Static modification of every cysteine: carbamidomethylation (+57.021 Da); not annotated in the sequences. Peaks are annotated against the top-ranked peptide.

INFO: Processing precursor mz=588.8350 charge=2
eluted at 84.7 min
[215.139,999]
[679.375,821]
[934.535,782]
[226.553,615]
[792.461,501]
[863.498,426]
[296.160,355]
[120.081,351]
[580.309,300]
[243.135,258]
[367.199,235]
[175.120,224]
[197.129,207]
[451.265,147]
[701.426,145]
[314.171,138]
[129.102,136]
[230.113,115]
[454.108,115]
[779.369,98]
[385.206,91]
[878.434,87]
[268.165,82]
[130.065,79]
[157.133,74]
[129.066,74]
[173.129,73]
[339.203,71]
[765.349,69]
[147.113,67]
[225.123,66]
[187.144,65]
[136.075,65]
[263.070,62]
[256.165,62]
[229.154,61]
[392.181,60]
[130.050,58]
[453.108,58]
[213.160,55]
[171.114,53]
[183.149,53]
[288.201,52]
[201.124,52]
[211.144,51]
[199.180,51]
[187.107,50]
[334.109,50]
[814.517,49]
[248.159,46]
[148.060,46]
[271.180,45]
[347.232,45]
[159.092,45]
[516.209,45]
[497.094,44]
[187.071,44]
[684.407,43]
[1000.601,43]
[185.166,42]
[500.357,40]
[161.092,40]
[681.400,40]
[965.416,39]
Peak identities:
a2: 215.139
y5: 679.375
y8: 934.535
y6: 792.461
y7: 863.498
b3-H2O: 296.160
y4: 580.309
b2: 243.135
b4-H2O: 367.199
y1: 175.120
y3: 451.265
b3: 314.171
b4: 385.206
b2-H2O: 225.123
imm Y: 136.075
IAA internal: 256.165
VEY internal: 392.181
IV internal: 213.160
y2: 288.201
IV-CO internal: 185.166
Candidates, best first:
1. EIAAIVEYLR, probability 0.99
Formula: C54H89N13O16
Theoretical neutral mass: 1175.6550 Da
Error: +0.4 ppm
Backbone bonds with an ion: 8 of 9
Protein: GGDEF domain-containing protein (CBS1_02110, A0ABX5QQD4)
Location: 454-463

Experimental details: Taxon: Fervidobacterium changbaicum. The sample: strain: CBS-1; genome: CP026721. Proteins were cut into peptides with trypsin. Data acquired on Orbitrap Exploris 480.